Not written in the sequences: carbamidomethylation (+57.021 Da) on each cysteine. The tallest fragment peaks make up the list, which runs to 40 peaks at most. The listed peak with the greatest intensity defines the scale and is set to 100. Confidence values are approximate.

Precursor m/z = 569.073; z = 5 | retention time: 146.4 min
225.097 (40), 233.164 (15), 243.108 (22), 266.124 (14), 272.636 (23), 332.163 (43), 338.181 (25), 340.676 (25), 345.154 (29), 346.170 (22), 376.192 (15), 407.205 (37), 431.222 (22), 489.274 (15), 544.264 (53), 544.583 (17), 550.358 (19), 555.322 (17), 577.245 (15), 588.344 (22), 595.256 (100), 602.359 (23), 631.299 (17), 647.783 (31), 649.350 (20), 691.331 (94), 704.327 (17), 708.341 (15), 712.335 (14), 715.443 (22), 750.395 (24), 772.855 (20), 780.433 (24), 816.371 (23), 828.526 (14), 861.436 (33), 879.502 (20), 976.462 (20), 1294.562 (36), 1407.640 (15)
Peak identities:
y3 +MTR 407.205
y4 +H 544.264
y4++ 272.636
y5 +F 691.331
y5++ 346.170
y7 +GI 861.436
y7++ 431.222
y8 +D 976.462
y11 +SAC 1294.562
y11++ 647.783
y12 +I 1407.640
y12++ 704.327
y13++ +H 772.855
y14++ +S 816.371
y14+++ 544.583
y16+++ +FL 631.299
b3 +GAH 266.124
b7 595.256
b8 +L 708.341
b7-H2O 577.245
int. HS 225.097
int. GQG 243.108
int. LSH 338.181
Top hit: GAHSGQGLGNAFLSHISACDGIFHMTR (confidence 99%)
Mods: only the fixed ones
Bonds covered: 13 of 26
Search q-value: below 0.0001
Organism: Sparus aurata

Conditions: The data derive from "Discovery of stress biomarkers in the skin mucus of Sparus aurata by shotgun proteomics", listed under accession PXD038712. The analysed material came from Sparus aurata. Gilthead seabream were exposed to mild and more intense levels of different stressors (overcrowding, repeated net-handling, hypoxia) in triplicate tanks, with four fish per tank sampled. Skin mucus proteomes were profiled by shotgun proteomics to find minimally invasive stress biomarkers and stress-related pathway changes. enzyme=trypsin. Acquired on Q Exactive.